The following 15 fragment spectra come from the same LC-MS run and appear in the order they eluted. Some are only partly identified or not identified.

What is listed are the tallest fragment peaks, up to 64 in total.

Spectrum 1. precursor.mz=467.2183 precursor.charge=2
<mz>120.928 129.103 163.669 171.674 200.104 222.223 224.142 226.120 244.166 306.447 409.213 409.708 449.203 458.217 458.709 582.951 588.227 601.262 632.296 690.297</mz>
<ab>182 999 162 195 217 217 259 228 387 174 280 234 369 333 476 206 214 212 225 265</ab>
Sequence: DKNDDKQA
Assignment confidence: 0.75
Other contenders: none close
Interpreted peaks: y_6 = 690.297, y_7^2+ = 409.708, b_5 = 588.227, y_2-18 = 200.104, b_2-18 = 226.120, precursor-18^2+ = 458.217, precursor-17^2+ = 458.709

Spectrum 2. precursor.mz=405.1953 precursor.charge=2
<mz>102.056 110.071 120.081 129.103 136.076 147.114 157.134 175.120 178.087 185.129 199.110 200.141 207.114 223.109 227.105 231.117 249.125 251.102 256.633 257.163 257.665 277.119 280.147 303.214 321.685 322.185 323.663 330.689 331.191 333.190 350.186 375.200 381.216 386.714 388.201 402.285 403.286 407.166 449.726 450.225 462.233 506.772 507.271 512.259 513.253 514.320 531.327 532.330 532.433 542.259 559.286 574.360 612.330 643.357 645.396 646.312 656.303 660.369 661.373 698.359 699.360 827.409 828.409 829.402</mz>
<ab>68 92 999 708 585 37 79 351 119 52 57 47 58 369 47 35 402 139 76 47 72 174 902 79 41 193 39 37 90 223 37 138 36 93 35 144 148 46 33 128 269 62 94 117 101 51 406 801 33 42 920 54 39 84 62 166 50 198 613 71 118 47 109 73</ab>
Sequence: YSPEGTR
Assignment confidence: 0.80
Other contenders: none close
Interpreted peaks: y_1 = 175.120, y_3 = 333.190, y_4 = 462.233, y_5 = 559.286, y_5^2+ = 280.147, y_6 = 646.312, y_6^2+ = 323.663, b_2 = 251.102, y_5-17 = 542.259, a_2 = 223.109, immonium E = 102.056, immonium Y = 136.076
Looks chimeric with: AKLAESVHAER (3+, m/z 404.22): b_2 = 200.141, y_3 = 375.200, y_4 = 512.259, y_6 = 698.359, y_7 = 827.409

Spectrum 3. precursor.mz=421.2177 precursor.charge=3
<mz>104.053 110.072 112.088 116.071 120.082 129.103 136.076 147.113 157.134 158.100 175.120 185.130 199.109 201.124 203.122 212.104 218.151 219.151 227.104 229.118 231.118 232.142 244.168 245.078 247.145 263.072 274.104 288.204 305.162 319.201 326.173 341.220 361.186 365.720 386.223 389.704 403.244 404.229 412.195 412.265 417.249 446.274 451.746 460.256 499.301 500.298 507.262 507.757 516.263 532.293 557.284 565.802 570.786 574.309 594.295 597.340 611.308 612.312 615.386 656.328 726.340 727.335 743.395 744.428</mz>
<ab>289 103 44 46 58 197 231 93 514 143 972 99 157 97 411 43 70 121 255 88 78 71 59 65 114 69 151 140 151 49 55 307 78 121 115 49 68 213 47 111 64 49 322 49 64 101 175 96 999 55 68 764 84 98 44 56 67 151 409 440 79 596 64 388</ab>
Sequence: MVEGDRQSLAR
Assignment confidence: 0.90
Other contenders: none close
PTMs: none
Elemental formula: C50H88N18O18S
Calculated mass: 1260.6245 Da
Mass error: +5.4 ppm
Bonds covered: 6 of 10
Order taken from the database: G4-D5, R6-Q7, S8-A10
Interpreted peaks: y_1 = 175.120, y_4 = 446.274, y_6^2+ = 365.720, y_8^2+ = 451.746, y_9^2+ = 516.263, y_10^2+ = 565.802, b_2 = 231.118, y_9-18^2+ = 507.262, y_9-17^2+ = 507.757, y_10-17^2+ = 557.284, a_2 = 203.122, immonium M = 104.053, immonium R-17 = 112.088

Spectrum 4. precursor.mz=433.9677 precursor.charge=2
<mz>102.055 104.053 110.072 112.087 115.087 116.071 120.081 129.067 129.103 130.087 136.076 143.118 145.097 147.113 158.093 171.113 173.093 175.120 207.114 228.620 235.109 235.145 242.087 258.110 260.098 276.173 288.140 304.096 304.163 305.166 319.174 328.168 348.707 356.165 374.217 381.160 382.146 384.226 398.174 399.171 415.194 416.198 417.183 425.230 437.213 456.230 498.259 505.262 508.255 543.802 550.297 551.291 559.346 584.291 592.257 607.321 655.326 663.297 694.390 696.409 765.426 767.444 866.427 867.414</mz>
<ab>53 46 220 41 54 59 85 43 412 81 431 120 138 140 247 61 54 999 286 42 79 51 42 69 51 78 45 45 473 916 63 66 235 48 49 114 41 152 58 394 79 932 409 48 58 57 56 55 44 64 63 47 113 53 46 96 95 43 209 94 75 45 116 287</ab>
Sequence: unassigned

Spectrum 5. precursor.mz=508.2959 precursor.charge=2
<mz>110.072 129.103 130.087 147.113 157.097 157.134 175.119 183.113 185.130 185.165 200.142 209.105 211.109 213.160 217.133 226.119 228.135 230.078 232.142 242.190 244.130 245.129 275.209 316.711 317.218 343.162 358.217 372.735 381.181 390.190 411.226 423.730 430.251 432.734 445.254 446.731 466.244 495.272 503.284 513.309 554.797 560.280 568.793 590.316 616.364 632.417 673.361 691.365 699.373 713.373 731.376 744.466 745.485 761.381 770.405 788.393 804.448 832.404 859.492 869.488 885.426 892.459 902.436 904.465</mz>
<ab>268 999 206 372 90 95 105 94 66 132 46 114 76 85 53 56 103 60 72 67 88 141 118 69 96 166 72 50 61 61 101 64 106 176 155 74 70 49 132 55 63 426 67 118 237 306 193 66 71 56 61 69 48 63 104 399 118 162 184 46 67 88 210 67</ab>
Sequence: no confident match
Part of the spectrum fits: LNDIDNVGR (2+, m/z 508.27): y_1 = 175.119, b_2 = 228.135, y_2 = 232.142, b_3 = 343.162, y_4 = 445.254, y_5 = 560.280, y_6 = 673.361, y_7 = 788.393, y_8 = 902.436

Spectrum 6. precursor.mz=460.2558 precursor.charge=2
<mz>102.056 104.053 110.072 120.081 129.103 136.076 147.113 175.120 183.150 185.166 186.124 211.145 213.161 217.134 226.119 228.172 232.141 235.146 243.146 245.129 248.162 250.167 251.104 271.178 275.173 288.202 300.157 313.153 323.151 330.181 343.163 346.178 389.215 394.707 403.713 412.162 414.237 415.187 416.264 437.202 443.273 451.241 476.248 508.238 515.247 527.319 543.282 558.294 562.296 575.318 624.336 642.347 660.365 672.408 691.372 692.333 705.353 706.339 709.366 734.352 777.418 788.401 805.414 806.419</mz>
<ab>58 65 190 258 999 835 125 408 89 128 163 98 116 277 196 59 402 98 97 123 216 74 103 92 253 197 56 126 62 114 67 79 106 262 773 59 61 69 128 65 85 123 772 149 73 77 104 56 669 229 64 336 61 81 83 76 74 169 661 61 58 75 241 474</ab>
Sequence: IPFTSAQR
Assignment confidence: 0.65
Other contenders: none close
Interpreted peaks: y_1 = 175.120, y_5 = 562.296, y_6 = 709.366, y_7 = 806.419, y_7^2+ = 403.713, b_2 = 211.145, y_6-17 = 692.333, y_6-18^2+ = 346.178, y_7-18 = 788.401, y_7-18^2+ = 394.707, a_2 = 183.150, immonium F = 120.081
Looks chimeric with: VKDAIDYVSNKQ (3+, m/z 460.58): b_2 = 228.172, y_2 = 275.173, y_3 = 389.215, b_4 = 414.237, y_4 = 476.248, b_5 = 527.319, y_5 = 575.318, b_6 = 642.347, b_7 = 805.414

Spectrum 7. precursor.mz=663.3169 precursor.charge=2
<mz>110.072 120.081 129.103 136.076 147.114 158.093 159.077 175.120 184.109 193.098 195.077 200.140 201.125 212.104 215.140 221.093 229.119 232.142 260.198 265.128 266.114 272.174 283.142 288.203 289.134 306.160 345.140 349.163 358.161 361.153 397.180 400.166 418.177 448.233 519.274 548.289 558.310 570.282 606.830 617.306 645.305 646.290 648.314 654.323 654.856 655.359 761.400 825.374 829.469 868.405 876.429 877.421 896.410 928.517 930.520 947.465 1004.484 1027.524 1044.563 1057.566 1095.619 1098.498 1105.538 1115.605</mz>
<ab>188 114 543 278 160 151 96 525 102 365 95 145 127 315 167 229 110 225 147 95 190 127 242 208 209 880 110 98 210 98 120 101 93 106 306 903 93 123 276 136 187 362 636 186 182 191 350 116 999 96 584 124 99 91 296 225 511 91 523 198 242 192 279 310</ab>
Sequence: no peptide assigned

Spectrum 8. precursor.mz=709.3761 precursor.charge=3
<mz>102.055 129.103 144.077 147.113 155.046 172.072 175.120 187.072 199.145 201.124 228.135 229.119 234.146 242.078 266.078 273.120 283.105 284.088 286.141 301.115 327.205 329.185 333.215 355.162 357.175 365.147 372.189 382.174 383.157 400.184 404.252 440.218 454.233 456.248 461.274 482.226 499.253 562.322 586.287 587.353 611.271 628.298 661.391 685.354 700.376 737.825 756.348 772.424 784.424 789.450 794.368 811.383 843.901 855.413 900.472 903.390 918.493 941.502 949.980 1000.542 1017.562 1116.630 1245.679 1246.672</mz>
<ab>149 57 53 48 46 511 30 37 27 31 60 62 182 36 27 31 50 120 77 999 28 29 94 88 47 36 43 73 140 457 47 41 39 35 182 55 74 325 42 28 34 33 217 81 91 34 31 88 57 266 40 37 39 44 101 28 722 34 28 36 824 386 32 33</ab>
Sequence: not identified
Part of the spectrum fits: NGEVVEQVTGAVSK (2+, m/z 708.87): y_1 = 147.113, b_2 = 172.072, y_2 = 234.146, b_3 = 301.115, y_3 = 333.215, b_4 = 400.184, y_4 = 404.252, y_5 = 461.274, b_5 = 499.253, y_6 = 562.322, b_6 = 628.298, y_7 = 661.391, b_7 = 756.348, y_8 = 789.450, y_9 = 918.493, y_10 = 1017.562, y_11 = 1116.630

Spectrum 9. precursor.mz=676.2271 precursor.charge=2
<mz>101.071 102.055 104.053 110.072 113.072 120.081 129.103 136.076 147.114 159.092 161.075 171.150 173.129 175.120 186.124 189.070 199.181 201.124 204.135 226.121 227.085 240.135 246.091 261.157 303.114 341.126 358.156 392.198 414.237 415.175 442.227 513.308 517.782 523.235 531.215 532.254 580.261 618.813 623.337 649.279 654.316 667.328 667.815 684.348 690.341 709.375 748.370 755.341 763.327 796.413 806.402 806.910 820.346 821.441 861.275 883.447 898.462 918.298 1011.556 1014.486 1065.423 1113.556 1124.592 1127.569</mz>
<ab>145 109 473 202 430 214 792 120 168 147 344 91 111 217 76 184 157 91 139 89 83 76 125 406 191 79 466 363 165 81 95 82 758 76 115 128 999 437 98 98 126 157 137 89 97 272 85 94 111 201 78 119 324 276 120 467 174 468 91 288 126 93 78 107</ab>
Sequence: none found

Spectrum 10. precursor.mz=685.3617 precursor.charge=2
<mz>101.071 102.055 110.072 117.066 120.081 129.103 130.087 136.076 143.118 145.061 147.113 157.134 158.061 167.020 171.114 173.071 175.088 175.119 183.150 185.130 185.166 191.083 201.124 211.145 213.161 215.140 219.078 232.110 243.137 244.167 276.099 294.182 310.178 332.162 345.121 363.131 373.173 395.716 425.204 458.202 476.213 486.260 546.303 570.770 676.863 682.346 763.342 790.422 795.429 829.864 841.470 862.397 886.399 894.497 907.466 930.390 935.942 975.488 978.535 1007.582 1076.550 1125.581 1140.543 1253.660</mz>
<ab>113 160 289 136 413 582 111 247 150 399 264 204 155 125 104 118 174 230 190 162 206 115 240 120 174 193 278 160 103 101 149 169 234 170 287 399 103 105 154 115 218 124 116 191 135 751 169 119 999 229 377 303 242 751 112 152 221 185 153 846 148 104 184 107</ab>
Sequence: RDDFASAVLTFK
Assignment confidence: 0.80
Other contenders: none close
Interpreted peaks: y_1 = 147.113, y_2 = 294.182, b_7 = 763.342, b_8 = 862.397, b_9 = 975.488, b_10 = 1076.550, y_1-18 = 129.103, y_1-17 = 130.087, b_7-18^2+ = 373.173, immonium F = 120.081

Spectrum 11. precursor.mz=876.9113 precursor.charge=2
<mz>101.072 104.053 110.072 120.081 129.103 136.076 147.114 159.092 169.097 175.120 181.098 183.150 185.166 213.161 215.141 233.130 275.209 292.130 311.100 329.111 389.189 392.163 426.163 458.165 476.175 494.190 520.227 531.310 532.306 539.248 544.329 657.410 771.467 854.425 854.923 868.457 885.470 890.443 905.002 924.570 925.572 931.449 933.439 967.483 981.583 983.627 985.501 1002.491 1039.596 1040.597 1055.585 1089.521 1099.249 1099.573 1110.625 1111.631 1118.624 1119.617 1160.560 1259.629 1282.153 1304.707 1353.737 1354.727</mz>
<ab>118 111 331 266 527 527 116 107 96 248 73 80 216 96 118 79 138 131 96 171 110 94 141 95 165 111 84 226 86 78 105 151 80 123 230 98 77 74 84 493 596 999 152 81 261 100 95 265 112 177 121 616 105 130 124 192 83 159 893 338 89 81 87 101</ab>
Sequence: not identified

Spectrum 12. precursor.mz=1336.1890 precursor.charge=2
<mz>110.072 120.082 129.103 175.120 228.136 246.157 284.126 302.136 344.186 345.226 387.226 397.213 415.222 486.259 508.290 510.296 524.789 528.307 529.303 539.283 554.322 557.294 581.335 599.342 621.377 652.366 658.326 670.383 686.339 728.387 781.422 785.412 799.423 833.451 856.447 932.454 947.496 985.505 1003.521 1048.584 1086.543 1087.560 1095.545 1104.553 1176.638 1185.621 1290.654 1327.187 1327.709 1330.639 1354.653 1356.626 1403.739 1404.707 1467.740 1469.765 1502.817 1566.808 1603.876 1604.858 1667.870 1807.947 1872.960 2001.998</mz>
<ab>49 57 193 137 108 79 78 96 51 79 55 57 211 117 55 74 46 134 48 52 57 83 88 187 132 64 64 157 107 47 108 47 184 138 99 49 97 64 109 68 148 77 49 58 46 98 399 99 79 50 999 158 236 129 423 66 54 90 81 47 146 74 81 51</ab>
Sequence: no reliable match

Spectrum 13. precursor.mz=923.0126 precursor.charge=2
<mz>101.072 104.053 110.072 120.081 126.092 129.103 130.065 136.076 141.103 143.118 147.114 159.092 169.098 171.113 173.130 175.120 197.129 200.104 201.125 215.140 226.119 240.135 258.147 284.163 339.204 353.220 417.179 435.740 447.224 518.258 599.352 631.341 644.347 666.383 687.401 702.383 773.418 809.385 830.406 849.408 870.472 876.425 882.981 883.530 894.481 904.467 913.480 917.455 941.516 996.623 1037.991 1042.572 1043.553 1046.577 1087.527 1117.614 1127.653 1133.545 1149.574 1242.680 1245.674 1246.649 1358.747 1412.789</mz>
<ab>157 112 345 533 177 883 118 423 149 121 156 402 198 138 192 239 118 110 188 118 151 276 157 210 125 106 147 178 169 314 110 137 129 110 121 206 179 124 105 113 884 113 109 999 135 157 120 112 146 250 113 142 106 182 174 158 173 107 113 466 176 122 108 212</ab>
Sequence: ISTMK[+42.0106]DMLPVLEQVAK
Assignment confidence: 0.90
Other contenders: none close
PTMs: acetylation on K5
Elemental formula: C81H141N19O25S2
Calculated mass: 1843.9787 Da
Mass error: +17.3 ppm
Bonds covered: 8 of 15
Order taken from the database: I1-S2, T3-M4, P9-V10, L11-A15
Interpreted peaks: y_1 = 147.114, y_6 = 687.401, y_8 = 883.530, y_9 = 996.623, y_10 = 1127.653, y_11 = 1242.680, y_12 = 1412.789, b_2 = 201.125, y_1-18 = 129.103, b_3-18 = 284.163, a_2 = 173.130, int. PVLEQV = 666.383, immonium Q = 101.072, immonium M = 104.053, immonium K(ac)-17 = 126.092, immonium K(ac) = 143.118

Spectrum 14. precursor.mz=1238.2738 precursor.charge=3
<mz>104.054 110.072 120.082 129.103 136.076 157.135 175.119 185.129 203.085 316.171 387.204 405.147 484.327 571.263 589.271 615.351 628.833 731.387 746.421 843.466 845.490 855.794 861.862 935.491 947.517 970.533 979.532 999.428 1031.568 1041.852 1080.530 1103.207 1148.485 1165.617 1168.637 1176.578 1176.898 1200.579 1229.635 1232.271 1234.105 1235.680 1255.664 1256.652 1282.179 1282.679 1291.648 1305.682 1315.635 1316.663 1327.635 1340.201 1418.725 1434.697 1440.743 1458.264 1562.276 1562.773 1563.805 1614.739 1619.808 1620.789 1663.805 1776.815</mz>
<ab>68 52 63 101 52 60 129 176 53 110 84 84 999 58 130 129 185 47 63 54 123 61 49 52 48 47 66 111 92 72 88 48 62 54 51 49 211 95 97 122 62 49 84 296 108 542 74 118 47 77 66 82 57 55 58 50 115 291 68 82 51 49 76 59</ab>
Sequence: no reliable match

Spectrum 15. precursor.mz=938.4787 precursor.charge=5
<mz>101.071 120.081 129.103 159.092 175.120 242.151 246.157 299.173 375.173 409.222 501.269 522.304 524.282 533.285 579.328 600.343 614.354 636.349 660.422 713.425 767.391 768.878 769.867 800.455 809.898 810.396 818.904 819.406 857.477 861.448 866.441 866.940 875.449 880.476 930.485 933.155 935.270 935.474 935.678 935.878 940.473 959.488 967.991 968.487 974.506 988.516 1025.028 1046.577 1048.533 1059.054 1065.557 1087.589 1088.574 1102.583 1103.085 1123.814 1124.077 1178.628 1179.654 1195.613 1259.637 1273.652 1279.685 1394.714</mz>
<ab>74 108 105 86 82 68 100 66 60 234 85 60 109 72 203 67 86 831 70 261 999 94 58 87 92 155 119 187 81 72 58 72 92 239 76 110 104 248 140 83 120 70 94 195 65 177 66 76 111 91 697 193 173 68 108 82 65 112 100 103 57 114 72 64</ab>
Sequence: no confident match
Part of the spectrum fits: LSKGDLVSGMVGEFDTLQGIMGGIYAR (3+, m/z 938.82): y_1 = 175.120, y_2 = 246.157, y_3 = 409.222, b_5 = 501.269, y_4 = 522.304, y_5 = 579.328, b_6 = 614.354, y_6 = 636.349, y_7 = 767.391, b_8 = 800.455, b_9 = 857.477, y_8 = 880.476, b_10 = 988.516, y_10 = 1065.557, b_11 = 1087.589, y_11 = 1178.628, b_13 = 1273.652, y_12 = 1279.685, y_13 = 1394.714

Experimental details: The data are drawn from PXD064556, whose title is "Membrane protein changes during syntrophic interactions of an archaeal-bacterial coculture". The study's record names Nitratidesulfovibrio vulgaris str. Hildenborough and Methanococcus maripaludis S2. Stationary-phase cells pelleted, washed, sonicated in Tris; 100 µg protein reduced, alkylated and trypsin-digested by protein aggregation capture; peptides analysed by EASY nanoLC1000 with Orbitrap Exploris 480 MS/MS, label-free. Sample details: material: whole cells; medium: CCMA medium, anaerobic, 37 °C; time: stationary phase. Cleavage enzyme: trypsin. For these measurements the instrument was Orbitrap Exploris 480 and fragmentation was done by HCD.